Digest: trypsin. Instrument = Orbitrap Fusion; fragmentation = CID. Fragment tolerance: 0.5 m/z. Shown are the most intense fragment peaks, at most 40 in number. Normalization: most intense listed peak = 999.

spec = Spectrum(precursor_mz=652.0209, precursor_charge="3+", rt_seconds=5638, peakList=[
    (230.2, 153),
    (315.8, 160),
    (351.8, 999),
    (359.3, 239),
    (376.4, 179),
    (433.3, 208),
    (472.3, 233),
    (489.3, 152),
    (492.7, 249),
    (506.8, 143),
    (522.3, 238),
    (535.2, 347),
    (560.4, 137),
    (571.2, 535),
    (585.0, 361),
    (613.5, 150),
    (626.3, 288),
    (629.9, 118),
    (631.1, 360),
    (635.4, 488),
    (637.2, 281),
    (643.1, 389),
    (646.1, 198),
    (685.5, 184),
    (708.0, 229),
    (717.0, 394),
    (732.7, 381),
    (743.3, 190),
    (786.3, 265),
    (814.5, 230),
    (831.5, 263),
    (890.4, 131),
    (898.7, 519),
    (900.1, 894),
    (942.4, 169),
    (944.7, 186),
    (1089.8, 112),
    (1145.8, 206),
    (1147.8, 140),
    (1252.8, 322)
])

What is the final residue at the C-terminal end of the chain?
Arginine, R.

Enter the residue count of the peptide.
Length: 12 residues.

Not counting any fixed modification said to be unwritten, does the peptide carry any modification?
Yep: a TMT 6/10/11-plex tag on the N-terminus and a TMT 6/10/11-plex tag on K1.

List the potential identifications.
(+229.16)-K(+229.16)DYFGVTYPYSR
Confidence: 99%

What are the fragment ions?
351.8 (b2 2+) | 433.3 (b3 2+) | 506.8 (b4 2+) | 522.3 (y4) | 535.2 (b5 2+) | 585.0 (b6 2+) | 635.4 (b7 2+) | 646.1 (p-H2O 3+) | 685.5 (y5 or b2-NH3) | 708.0 (b8-H2O 2+) | 717.0 (b8 2+) | 786.3 (y6) | 890.4 (b11 2+) | 942.4 (y8) | 1252.8 (y10)

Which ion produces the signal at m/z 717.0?
The ion b8 2+ gives the peak at m/z 717.0; it corresponds to the first 8 residues (KDYFGVTY), charge 2+.

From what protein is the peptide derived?
Actin-binding protein F (PAPYR_115, A0ABQ8UXR4), residues 119 to 130.